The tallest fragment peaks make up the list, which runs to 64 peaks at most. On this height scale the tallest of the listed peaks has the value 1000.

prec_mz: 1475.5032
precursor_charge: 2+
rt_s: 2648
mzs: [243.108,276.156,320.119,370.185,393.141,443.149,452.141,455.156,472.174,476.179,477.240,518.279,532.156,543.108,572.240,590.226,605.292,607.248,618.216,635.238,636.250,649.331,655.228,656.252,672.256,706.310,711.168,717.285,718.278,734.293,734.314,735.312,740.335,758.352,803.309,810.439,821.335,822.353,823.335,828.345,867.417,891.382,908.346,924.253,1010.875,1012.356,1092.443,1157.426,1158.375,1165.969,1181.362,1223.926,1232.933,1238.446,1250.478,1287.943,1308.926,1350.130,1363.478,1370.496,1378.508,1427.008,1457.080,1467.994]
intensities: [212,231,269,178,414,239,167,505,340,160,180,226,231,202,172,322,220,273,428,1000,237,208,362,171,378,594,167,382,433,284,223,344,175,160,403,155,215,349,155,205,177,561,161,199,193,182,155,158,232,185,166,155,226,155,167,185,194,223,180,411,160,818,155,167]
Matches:
- NQDNYVSWS[+79.9663]DS[+79.9663]EDDDEDEEIEEK, moderate
- NQDNYVS[+79.9663]WSDS[+79.9663]EDDDEDEEIEEK, very weak
- NQDNYVS[+79.9663]WS[+79.9663]DSEDDDEDEEIEEK, very weak
Localization is not certain.
Source protein: Endoribonuclease Dicer (DICER1, Q9UPY3)
Measured neutral mass: 2948.992 Da
What each peak is, taking the likeliest candidate: {"b2": 243.11, "y2": 276.16, "b4-NH3": 455.16, "b4": 472.17, "y4": 518.28, "b5-NH3": 618.22, "b5": 635.24, "a6": 706.31, "b6-NH3": 717.29, "b6": 734.31, "y6-H2O": 758.35, "b7": 821.34, "y7": 891.38, "y18(2+)": 1158.38, "y10": 1250.48, "y20-H2O(2+)": 1287.94}

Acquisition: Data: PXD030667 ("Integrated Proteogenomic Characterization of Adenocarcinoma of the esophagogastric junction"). The specimen is from Homo sapiens. Protein digestion was performed with trypsin. Acquired on autoflex.